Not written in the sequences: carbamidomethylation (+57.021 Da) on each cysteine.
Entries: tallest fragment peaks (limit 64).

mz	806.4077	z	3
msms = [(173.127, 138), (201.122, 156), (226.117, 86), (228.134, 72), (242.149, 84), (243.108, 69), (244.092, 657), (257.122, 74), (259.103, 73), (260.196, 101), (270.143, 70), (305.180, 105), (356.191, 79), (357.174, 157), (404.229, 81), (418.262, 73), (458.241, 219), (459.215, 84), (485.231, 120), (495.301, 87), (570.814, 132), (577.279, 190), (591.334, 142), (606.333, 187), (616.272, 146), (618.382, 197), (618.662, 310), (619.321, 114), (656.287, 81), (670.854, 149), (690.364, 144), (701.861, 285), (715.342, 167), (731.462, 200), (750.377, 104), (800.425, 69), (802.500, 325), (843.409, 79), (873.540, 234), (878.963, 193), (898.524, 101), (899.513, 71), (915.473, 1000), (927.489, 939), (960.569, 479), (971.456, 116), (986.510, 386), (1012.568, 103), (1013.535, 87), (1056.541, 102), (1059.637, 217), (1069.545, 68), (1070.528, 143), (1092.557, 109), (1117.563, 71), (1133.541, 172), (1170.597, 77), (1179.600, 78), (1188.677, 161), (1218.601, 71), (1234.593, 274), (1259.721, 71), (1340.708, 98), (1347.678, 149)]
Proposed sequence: DQIQMVQQVLTM(+15.99)APQISDDLK, probability 0.99
Elemental formula: C102H173N27O36S2
Intensity explained: 40%
Bonds covered: 14 of 20
Neutral mass: 2416.201 Da
Ions assigned:
y2	260.196
y5	577.279
y6	690.364
y8	915.473
y8^2	458.241
y9	986.510
y10	1133.541
y11	1234.593
y12	1347.678
b2	244.092
b3	357.174
b4	485.231
b5	616.272
b6	715.342
b8	971.456
b9	1070.528
y10-64	1069.545
y11-64	1170.597
int. VQQ	356.191
int. PQISDD	656.287

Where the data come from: Experimental condition: organism: Synechococcus; treatment: cyanophage infection. Proteins were proteolysed with trypsin. Mass spectrometer: Q Exactive. Fragmentation method: HCD.